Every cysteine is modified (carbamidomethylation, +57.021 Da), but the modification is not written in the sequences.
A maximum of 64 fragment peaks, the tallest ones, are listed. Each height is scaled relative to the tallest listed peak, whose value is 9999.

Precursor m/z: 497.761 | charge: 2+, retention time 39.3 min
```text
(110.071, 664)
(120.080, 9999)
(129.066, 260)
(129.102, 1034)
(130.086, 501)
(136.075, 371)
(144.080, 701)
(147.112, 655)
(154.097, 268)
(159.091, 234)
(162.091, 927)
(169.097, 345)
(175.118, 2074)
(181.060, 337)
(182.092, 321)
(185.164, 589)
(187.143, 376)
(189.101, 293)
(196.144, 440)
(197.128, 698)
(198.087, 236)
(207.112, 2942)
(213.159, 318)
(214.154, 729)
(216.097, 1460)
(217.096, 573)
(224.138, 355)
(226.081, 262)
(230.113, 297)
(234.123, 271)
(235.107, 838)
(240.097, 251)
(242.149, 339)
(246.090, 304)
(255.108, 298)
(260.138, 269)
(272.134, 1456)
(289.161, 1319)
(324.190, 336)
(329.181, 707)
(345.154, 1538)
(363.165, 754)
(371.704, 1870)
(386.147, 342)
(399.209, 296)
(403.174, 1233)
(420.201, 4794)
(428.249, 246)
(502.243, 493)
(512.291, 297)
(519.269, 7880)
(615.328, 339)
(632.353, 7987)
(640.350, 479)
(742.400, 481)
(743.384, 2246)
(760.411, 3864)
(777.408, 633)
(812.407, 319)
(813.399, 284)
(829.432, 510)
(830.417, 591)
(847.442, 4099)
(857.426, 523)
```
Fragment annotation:
- 175.118: y1
- 289.161: y2
- 420.201: y3
- 519.269: y4
- 260.138: y4++
- 632.353: y5
- 760.411: y6
- 847.442: y7
- 235.107: b2
- 363.165: b3
- 272.134: y2-NH3
- 403.174: y3-NH3
- 502.243: y4-NH3
- 615.328: y5-NH3
- 743.384: y6-NH3
- 829.432: y7-H2O
- 830.417: y7-NH3
- 217.096: b2-H2O
- 345.154: b3-H2O
- 207.112: a2
- 185.164: internal-LV-CO
- 198.087: internal-SQ-H2O
- 213.159: internal-LV
- 214.154: internal-QL-CO
- 216.097: internal-SQ
- 242.149: internal-QL
- 246.090: internal-MN
- 329.181: internal-SQL
- 428.249: internal-SQLV
- 120.080: immonium F
Peptide call: FSQLVMNR
Confidence: 99%
Elemental formula: C43H71N13O12S; Protein's organism: Homo sapiens; Precursor neutral mass: 993.507 Da; Stretches of unproven order: none

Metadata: Sampled organism(s): Homo sapiens. The sample: clinical group: histologically normal; time: adult; material: CD8+ T cells; extract: basic reversed-phase peptide fractionation; method: basic reversed-phase fractionation, LTQ Orbitrap Elite; fraction: 24. Enzymatic digestion was performed using trypsin. Fragmentation | HCD.